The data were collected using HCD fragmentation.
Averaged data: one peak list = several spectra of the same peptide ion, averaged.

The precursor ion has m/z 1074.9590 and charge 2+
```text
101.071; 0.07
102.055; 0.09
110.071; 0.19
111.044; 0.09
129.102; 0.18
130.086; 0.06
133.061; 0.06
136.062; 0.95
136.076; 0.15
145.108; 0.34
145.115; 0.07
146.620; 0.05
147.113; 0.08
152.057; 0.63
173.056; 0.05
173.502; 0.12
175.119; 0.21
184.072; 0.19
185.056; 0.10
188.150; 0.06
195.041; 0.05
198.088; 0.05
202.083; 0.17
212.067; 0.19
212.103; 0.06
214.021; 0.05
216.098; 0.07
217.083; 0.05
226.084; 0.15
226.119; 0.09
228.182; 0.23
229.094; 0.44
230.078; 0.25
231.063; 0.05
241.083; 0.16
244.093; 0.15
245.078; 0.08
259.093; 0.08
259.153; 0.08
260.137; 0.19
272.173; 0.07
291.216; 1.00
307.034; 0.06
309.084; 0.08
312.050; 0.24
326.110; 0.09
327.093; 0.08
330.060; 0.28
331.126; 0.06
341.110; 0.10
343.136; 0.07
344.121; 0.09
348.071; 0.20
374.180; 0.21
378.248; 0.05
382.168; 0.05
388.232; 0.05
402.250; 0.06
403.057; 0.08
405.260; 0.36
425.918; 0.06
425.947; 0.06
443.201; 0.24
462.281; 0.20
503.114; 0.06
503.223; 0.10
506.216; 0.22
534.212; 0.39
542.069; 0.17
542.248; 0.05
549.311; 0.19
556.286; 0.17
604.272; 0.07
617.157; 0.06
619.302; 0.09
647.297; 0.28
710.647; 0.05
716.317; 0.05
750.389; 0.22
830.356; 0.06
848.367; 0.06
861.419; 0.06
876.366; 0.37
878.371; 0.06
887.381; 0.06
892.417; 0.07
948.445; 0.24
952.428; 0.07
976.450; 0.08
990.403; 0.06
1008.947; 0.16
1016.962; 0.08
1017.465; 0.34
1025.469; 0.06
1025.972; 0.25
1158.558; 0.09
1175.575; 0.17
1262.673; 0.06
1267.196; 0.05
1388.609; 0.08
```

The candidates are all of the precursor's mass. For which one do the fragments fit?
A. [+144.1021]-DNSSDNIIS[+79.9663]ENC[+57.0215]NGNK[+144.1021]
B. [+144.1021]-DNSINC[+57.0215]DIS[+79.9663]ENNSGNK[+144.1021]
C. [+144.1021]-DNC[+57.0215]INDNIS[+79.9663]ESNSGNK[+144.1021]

(C)

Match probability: 85%
Close rivals: [+144.1021]-DNC[+57.0215]INDNISES[+79.9663]NSGNK[+144.1021] - 10%
Labelled peaks for the leading candidate: Imm-E (102.055); cleaved tag (145.108); b1 (260.137); y1 (291.216); internal ESN (331.126); internal NDN (344.121); b2 (374.180); y2-NH3 (388.232); y2 (405.260); y3 (462.281); a3 (506.216); b3 (534.212); y4 (549.311); a4 (619.302); b4 (647.297); y6 (750.389); a6 (848.367); y7-H2O (861.419); b6 (876.366); y8-H3PO4 (948.445); b7 (990.403); precursor-H3PO4(2+) (1025.972); y10-H3PO4 (1175.575)